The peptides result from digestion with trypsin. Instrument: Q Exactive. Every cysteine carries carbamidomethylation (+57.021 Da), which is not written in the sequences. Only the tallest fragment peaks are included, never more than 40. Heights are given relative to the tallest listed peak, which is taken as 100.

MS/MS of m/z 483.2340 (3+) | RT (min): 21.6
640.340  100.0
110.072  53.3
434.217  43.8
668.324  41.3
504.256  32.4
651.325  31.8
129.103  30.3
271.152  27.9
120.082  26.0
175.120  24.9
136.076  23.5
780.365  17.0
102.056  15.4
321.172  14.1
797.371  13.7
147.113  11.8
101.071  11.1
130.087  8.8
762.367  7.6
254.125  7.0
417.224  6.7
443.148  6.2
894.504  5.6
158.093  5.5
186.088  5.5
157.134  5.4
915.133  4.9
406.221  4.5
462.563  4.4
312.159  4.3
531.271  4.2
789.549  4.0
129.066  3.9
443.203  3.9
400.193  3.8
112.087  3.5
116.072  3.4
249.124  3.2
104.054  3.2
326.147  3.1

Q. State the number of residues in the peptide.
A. 12 residues long.

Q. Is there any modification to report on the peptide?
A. No.

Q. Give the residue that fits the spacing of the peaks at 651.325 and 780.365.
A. gap=129.040; residue=glutamate (E); residue mass=129.043

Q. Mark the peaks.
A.
mz,ion
175.120,y1 +R
417.224,y4 +GGQ
504.256,y5 +S
651.325,y6 +F
780.365,y7 +E
271.152,b2 +NR
434.217,b3 +Y
531.271,b4 +P
668.324,b5 +H
797.371,b6 +E
158.093,y1-17
400.193,y4-17
254.125,b2-17
406.221,a3
186.088,int GQ
101.071,imm Q
102.056,imm E
110.072,imm H
112.087,imm R-17
120.082,imm F
136.076,imm Y

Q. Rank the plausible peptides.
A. NRYPHEFSGGQR (very high)

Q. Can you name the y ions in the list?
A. y1, y4, y5, y6 and y7.

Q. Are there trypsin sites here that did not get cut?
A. No cut occurred after R2, so the count is 1.

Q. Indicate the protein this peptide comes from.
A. ATP-binding cassette domain-containing protein (oppF, A0A0B7GVC7, Treponema phagedenis), residues 167 to 178 (other genes whose proteins hold it: 1).

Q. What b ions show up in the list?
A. b2, b3, b4, b5 and b6.